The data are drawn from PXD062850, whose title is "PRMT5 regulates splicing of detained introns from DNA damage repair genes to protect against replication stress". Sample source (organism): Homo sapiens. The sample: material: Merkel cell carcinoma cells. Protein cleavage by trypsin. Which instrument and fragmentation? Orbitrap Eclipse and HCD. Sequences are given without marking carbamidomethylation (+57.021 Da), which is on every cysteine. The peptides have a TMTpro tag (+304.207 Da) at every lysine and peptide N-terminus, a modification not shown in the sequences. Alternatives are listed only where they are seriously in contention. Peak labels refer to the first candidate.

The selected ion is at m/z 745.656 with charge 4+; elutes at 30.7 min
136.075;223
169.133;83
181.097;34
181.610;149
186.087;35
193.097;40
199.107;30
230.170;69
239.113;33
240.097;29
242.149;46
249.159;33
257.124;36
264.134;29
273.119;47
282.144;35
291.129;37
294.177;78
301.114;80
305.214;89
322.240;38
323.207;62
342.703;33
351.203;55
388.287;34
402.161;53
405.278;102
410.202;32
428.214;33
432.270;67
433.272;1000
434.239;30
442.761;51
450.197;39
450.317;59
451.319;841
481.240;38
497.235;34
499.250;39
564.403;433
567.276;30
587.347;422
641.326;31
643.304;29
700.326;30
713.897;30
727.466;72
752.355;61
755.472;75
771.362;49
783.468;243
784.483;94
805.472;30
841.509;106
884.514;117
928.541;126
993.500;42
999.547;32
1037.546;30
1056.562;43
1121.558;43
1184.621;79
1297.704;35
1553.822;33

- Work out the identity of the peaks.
  451.319 → y1
564.403 → y2
727.466 → y3
784.483 → y4
841.509 → y5
928.541 → y6
713.897 → y12(2+)
433.272 → b1
587.347 → b3
783.468 → b5
884.514 → b6
999.547 → b7
1056.562 → b8
1184.621 → b9
1297.704 → b10
1553.822 → b12
405.278 → a1
755.472 → a5
181.097 → internal PT-18
186.087 → internal GQ
199.107 → internal PT
242.149 → internal QL
257.124 → internal QQ
273.119 → internal ASGG
301.114 → internal N[Deamidated]GQ
351.203 → internal PGPV
402.161 → internal TN[Deamidated]GQ
428.214 → internal QPTT
499.250 → internal PTTGAA
567.276 → internal PGPVTN[Deamidated]
136.075 → immonium Y
305.214 → intact tag

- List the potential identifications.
  QPGPVTN[Deamidated]GQLQQPTTGAASGGYIK [0.99]

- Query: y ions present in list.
  y1, y2, y3, y4, y5, y6 and y12.